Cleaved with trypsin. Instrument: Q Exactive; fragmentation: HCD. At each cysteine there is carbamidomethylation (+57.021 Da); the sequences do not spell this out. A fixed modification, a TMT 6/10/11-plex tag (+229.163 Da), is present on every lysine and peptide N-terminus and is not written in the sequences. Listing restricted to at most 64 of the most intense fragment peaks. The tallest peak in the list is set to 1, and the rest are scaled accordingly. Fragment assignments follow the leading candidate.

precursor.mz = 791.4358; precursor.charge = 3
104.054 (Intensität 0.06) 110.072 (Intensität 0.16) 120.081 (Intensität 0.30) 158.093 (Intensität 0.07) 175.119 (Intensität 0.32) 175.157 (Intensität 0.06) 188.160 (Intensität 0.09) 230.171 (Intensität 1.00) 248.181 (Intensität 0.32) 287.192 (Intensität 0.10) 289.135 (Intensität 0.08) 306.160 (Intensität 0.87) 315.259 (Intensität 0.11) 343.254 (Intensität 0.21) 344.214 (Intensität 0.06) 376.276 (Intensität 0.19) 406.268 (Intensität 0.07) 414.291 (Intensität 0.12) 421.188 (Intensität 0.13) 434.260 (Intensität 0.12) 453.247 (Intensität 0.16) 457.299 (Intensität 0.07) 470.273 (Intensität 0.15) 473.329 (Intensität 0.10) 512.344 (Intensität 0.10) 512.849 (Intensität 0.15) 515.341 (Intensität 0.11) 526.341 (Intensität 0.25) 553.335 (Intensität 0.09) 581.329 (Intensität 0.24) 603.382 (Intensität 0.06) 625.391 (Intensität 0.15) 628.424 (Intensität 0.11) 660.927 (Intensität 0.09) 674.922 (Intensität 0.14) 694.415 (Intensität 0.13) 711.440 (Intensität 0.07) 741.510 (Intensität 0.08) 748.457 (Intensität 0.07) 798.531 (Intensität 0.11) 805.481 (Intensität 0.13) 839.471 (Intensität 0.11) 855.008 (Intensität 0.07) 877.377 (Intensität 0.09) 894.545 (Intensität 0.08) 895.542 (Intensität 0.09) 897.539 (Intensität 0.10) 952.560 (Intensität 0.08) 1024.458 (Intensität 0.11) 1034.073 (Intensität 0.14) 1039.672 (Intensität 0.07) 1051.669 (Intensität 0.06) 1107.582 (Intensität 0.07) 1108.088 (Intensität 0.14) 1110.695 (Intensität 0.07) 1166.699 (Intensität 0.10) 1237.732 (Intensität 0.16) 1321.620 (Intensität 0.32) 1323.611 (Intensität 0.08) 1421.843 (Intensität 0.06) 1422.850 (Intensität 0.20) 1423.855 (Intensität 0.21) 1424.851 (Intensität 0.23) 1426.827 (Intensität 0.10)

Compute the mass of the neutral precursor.
2371.286 Da; that is (m/z − 1.00728) times 3.

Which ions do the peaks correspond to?
175.119 → y1+ +R
306.160 → y2+ +M
421.188 → y3+ +D
877.377 → y8+
1024.458 → y9+ +F
1321.620 → y12+ +PTV
287.192 → b1+ +G
434.260 → b2+ +F
581.329 → b3+ +F
694.415 → b4+ +I
1051.669 → b5+ +K
526.341 → b5++
625.391 → b7++ +PT
674.922 → b8++ +V
748.457 → b9++ +F
805.481 → b11++ +GG
855.008 → b12++ +V
1034.073 → b15++ +QDD
158.093 → y1-NH3+
289.135 → y2-NH3+
406.268 → a2+
553.335 → a3+
104.054 → imm. M
120.081 → imm. F
230.171 → cleaved tag

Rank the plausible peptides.
1) GFFIKPTVFGGVQDDMR (99%)

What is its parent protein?
Aldehyde dehydrogenase X, mitochondrial (ALDH1B1, P30837), residues 395 to 411.

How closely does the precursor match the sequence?
The theoretical value, m/z 791.4327, yields a relative error of +3.9 ppm.